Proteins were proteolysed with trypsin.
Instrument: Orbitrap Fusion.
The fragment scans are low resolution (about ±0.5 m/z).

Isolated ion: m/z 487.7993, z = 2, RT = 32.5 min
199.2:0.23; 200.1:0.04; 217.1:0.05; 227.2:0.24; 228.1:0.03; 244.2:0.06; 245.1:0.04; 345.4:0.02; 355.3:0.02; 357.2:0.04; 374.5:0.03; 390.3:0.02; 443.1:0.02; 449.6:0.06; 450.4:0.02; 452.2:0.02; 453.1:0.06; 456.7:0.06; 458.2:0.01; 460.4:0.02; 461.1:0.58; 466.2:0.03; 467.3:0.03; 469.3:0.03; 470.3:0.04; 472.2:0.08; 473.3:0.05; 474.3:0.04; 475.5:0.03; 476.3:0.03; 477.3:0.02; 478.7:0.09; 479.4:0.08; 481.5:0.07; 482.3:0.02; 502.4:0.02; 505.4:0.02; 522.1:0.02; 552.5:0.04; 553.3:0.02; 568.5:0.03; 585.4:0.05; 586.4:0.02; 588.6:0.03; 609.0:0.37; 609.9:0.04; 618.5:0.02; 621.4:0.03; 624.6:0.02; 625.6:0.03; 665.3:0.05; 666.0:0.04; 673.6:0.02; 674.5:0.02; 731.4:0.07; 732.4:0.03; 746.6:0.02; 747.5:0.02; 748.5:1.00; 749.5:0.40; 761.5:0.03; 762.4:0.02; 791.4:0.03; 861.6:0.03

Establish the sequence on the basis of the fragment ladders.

The precursor sits at m/z 487.7993 with charge 2+, so the neutral mass is 973.584 Da.

y series, C-terminal end first, starting from the mass of water plus a proton (19.018):
y2 244.2: +225.2 = a gap (could be K/Q + P, in either order)
y3 357.2: +113.0 = L/I
y4 470.3: +113.1 = L/I
y5 585.4: +115.1 = D
y6 748.5: +163.1 = Y
y7 861.6: +113.1 = L/I
Mass difference, last y ion to MH+: 113.0 = L/I

b ladder from the N-terminus, baseline proton = 1.007:
b2 227.2: +226.2 = a gap (could be E + P, or L/I + L/I, in either order)
b? 618.5: +391.3 = a gap, not read here
Difference between MH+ less water and the last b ion: 338.1 = a gap, not read here

From these steps alone: LLYDLL[225.2]. L stands for leucine or isoleucine, which have the same mass.

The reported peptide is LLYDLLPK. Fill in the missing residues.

- PK: calculated 225.148, observed 225.2
The peptide's calculated mass is 973.585 Da.

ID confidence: 0.99
Assignments: 199.2 -> a2 | 227.2 -> b2 | 244.2 -> y2 | 357.2 -> y3 | 470.3 -> y4 | 478.7 -> precursor-H2O++ | 585.4 -> y5 | 586.4 -> y5 iso1 | 618.5 -> b5 | 748.5 -> y6 | 749.5 -> y6 iso1 | 861.6 -> y7